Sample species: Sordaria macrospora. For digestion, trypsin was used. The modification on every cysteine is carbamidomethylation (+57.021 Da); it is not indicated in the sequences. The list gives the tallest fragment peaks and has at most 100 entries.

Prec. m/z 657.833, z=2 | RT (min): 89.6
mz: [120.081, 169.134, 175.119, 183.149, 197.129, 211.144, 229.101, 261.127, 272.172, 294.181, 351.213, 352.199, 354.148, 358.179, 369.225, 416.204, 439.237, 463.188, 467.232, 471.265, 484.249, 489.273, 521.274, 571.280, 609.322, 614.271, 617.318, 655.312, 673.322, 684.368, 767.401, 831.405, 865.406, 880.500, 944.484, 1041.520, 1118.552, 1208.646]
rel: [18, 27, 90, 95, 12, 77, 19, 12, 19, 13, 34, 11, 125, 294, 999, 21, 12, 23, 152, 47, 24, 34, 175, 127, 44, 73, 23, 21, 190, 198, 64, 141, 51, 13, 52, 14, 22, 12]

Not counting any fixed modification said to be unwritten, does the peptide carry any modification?
Yes, it is modified: oxidation on M5.

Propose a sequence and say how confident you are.
CLPLM[Oxidation]LSDPPR
Estimated probability: 99%

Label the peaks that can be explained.
175.119 = y1, 183.149 = LP-CO internal, 211.144 = LP internal, 261.127 = LM[Oxidation] internal, 272.172 = y2, 351.213 = y3-H2O, 352.199 = y3-NH3, 358.179 = PLM[Oxidation] internal, 369.225 = y3, 416.204 = y7++, 463.188 = M[Oxidation]LSD internal, 467.232 = y4-NH3, 471.265 = LPLM[Oxidation] internal, 484.249 = b4, 489.273 = y9-CH4SO++, 521.274 = y9++, 571.280 = y5, 673.322 = PLM[Oxidation]LSD internal, 684.368 = y6, 767.401 = y7-CH4SO, 831.405 = b7, 944.484 = y8

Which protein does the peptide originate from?
RNA helicase (SMACR_03227, A0A8S8ZZ79), residues 104 to 114.

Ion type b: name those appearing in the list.
b4 and b7.